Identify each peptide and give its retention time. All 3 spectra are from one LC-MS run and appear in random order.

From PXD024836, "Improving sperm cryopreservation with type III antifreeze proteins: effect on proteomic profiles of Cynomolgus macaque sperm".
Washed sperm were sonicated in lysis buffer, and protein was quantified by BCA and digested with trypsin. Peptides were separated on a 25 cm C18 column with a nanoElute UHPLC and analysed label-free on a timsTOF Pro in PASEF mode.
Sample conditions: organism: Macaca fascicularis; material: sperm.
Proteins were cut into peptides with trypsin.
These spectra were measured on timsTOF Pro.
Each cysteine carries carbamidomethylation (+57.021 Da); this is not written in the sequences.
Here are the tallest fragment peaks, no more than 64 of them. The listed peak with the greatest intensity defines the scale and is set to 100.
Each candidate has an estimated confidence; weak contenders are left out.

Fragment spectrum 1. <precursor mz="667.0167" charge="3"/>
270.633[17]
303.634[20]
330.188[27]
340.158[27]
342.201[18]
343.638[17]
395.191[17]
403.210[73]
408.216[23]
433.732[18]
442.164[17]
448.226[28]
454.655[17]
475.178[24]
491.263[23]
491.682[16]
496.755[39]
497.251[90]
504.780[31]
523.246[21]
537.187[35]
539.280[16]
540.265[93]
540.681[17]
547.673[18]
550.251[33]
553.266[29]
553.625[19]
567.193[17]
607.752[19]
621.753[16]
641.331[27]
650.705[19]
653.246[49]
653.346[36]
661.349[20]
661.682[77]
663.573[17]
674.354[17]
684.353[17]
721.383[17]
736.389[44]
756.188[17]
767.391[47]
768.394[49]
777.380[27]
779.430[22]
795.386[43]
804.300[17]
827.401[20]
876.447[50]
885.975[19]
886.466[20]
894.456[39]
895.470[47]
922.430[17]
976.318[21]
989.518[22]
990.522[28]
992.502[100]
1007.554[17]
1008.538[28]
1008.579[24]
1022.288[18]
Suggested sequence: EVLSTHQVLPQNIHPMR
Assignment confidence: 99%
Labelled peaks: {"270.63": "y4++", "340.16": "int PQN", "342.20": "b3+", "403.21": "y3+", "448.23": "y7++", "496.76": "y8++", "523.25": "y4-NH3+", "540.27": "y4+", "653.35": "y5+", "661.35": "precursor-NH3+++", "721.38": "b13-H2O++", "767.39": "y6+", "777.38": "b7-H2O+", "795.39": "b7+", "876.45": "b8-H2O+", "885.98": "y15++", "894.46": "b8+", "895.47": "y7+", "989.52": "b9-H2O+", "990.52": "b9-NH3+", "992.50": "y8+", "1007.55": "b9+"}
Eluted at 34.5 min

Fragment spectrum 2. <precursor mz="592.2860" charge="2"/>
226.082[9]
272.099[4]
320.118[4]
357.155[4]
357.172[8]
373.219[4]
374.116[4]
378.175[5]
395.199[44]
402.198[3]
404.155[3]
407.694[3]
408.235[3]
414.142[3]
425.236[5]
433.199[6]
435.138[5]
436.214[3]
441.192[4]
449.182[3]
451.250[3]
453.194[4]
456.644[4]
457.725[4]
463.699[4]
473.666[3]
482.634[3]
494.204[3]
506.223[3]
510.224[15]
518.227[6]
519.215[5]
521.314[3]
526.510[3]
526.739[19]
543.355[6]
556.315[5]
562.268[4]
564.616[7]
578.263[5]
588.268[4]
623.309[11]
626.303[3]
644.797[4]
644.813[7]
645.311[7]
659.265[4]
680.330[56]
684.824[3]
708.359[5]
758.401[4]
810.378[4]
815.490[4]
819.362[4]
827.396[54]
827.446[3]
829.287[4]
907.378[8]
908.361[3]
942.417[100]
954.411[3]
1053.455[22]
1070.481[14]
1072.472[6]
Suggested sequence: LQDFGLDGYR
Assignment confidence: 99%
Labelled peaks: {"320.12": "int DFG", "357.17": "b3+", "378.18": "y3-NH3+", "395.20": "y3+", "510.22": "y4+", "526.74": "y9-H2O++", "623.31": "y5+", "680.33": "y6+", "810.38": "y7-NH3+", "827.40": "y7+", "942.42": "y8+", "1053.46": "y9-NH3+", "1070.48": "y9+"}
Eluted at 42.2 min

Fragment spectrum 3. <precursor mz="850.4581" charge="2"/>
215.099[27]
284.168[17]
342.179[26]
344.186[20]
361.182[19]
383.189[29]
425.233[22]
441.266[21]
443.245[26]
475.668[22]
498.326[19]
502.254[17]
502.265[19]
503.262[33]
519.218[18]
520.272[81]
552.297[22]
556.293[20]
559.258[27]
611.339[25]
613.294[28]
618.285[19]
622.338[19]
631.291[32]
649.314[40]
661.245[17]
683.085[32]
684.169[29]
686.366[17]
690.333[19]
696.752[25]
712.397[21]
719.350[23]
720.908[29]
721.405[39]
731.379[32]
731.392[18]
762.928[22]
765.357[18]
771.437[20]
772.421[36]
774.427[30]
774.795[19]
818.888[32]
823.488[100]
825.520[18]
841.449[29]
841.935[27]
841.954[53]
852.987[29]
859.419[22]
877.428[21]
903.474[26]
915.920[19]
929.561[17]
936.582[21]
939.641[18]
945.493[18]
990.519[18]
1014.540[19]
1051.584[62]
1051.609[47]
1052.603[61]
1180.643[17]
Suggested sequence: SATFLEDIIVDLVHK
Assignment confidence: 99%
Labelled peaks: {"284.17": "y2+", "441.27": "int DIIV", "502.27": "b5-H2O+", "520.27": "b5+", "611.34": "y5+", "649.31": "b6+", "712.40": "y12-NH3++", "720.91": "y12++", "721.41": "y12++ isotope", "762.93": "y13-NH3++", "771.44": "y13++", "823.49": "y7+", "841.45": "precursor-H2O++", "841.95": "precursor-NH3++", "859.42": "b8-H2O+", "877.43": "b8+", "936.58": "y8+", "990.52": "b9+", "1051.61": "y9+", "1180.64": "y10+"}
Eluted at 83.9 min